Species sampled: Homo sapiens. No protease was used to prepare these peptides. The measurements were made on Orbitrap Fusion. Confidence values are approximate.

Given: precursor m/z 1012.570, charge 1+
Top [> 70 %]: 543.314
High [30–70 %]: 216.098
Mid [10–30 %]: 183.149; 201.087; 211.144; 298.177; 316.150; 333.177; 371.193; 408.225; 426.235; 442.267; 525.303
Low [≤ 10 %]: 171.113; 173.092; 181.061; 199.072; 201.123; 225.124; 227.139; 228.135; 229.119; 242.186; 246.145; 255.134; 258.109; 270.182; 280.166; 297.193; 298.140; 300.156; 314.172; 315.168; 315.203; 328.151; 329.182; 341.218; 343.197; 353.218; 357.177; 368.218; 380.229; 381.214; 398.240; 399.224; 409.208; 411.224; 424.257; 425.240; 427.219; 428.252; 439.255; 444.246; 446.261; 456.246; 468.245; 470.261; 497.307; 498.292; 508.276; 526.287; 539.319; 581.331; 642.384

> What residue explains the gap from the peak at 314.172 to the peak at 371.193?
Delta = 57.021; match: glycine (G) (residue mass 57.021).

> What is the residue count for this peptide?
10 residues long.

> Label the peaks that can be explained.
246.15  y2 +QV
333.18  y3 +S
446.26  y4 +L
543.31  y5 +P
642.38  y6 +V
201.09  b2 +AE
314.17  b3 +L
371.19  b4 +G
470.26  b5 +V
228.14  y2-H2O
315.17  y3-H2O
428.25  y4-H2O
525.30  y5-H2O
526.29  y5-NH3
173.09  a2
343.20  a4
442.27  a5
270.18  internal LGV
280.17  internal PLS-H2O
298.18  internal PLS
300.16  internal ELG
329.18  internal LSQ
399.22  internal ELGV
426.24  internal PLSQ

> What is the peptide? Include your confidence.
1. AELGVPLSQV | 99%

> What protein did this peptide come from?
Transcriptional regulator Kaiso (ZBTB33, Q86T24), residues 114 to 123.

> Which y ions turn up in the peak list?
y2, y3, y4, y5 and y6.